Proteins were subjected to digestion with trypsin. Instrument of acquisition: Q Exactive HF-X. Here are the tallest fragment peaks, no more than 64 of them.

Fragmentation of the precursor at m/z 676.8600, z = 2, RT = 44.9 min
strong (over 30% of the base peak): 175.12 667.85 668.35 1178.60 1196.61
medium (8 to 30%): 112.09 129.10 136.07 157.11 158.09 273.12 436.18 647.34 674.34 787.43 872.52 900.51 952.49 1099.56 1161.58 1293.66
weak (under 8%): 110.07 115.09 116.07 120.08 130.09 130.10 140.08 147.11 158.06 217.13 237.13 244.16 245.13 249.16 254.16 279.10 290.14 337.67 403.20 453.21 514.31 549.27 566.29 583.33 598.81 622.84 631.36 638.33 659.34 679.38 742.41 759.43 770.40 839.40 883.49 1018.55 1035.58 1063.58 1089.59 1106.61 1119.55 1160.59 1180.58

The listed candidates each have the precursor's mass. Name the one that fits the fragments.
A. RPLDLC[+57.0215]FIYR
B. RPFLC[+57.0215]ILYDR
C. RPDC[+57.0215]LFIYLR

Answer: B
Matched b and y ions: 6 for A, 18 for B and 6 for C.

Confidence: almost certain, 99%
Peak annotations: 112.09 = imm R-NH3, 120.08 = imm F, 136.07 = imm Y, 157.11 = y(1)-H2O, 158.09 = y(1)-NH3, 175.12 = y(1), 217.13 = int. PF-CO, 237.13 = b(2)-NH3, 245.13 = int. PF, 254.16 = b(2), 273.12 = y(2)-NH3, 279.10 = int. YD, 290.14 = y(2), 337.67 = b(5) 2+, 436.18 = y(3)-NH3, 453.21 = y(3), 514.31 = b(4), 549.27 = y(4)-NH3, 566.29 = y(4), 598.81 = y(9) 2+, 667.85 = precursor-H2O 2+, 668.35 = precursor-NH3 2+, 674.34 = b(5), 679.38 = y(5), 759.43 = a(6), 770.40 = b(6)-NH3, 787.43 = b(6), 839.40 = y(6), 872.52 = a(7), 883.49 = b(7)-NH3, 900.51 = b(7), 952.49 = y(7), 1035.58 = a(8), 1063.58 = b(8), 1099.56 = y(8), 1160.59 = b(9)-H2O, 1161.58 = b(9)-NH3, 1178.60 = b(9), 1196.61 = y(9)